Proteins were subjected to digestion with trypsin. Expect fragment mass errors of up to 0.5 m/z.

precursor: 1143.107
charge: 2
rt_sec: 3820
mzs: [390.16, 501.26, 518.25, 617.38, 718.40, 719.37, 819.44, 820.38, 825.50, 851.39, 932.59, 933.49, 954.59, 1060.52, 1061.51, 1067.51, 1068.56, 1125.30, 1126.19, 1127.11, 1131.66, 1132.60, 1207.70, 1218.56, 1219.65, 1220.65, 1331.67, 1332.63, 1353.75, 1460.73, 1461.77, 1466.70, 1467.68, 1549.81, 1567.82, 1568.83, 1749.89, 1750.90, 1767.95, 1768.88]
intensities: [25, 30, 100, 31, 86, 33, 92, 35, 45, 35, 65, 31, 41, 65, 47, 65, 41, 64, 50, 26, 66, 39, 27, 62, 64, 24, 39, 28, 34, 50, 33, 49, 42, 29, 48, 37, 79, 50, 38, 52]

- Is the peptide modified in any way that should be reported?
  None to report.

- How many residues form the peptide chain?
  Its length is 21 residues.

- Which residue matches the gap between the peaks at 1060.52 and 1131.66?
  The match is alanine (A): gap 71.14, residue mass 71.04.

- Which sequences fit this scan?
  AQLEAAQLELSAQLTTVQNEK
Probability: 99%
Could also be: n/a

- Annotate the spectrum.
  y3 = 390.16, y4-NH3 = 501.26, y4 = 518.25, y5 = 617.38, y6 = 718.40, y6 isotope = 719.37, y7 = 819.44, y7 isotope = 820.38, b8 = 825.50, y15^2+ = 851.39, y8 = 932.59, y8 isotope = 933.49, b9 = 954.59, y9 = 1060.52, y9 isotope = 1061.51, b10 = 1067.51, b10 isotope = 1068.56, y10 = 1131.66, y10 isotope = 1132.60, b12-H2O = 1207.70, y11 = 1218.56, y12 = 1331.67, y12 isotope = 1332.63, b13 = 1353.75, y13 = 1460.73, y13 isotope = 1461.77, b14 = 1466.70, b14 isotope = 1467.68, b15-H2O = 1549.81, b15 = 1567.82, b15 isotope = 1568.83, b17-H2O = 1749.89, b17-H2O isotope = 1750.90, b17 = 1767.95

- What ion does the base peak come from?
  The peak at m/z 518.25 is y4: the last 4 residues (QNEK), charge 1+.